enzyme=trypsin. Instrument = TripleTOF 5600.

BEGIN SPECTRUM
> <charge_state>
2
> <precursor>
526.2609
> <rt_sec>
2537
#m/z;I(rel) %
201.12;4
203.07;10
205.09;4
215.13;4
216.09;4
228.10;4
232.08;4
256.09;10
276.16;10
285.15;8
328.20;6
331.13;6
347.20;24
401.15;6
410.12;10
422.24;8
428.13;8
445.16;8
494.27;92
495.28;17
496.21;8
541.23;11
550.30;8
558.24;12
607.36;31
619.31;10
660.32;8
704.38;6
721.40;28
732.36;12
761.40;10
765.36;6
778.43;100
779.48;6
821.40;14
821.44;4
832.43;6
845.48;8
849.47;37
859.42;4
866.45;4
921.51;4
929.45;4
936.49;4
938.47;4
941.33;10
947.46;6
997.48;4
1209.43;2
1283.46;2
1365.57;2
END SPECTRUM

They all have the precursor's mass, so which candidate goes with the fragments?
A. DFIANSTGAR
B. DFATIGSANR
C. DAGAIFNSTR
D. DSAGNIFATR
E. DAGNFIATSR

The answer is D. The b and y ion matches total 1 for A, 1 for B, 1 for C, 11 for D and 1 for E.

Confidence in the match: confident, 99%
Labelled peaks:
- 347.20: y3 +ATR
- 494.27: y4 +F
- 607.36: y5 +I
- 721.40: y6 +N
- 778.43: y7 +G
- 849.47: y8 +A
- 936.49: y9 +S
- 203.07: b2 +DS
- 331.13: b4 +AG
- 445.16: b5 +N
- 558.24: b6 +I
- 704.38: y6-NH3
- 761.40: y7-NH3
- 832.43: y8-NH3
- 541.23: b6-NH3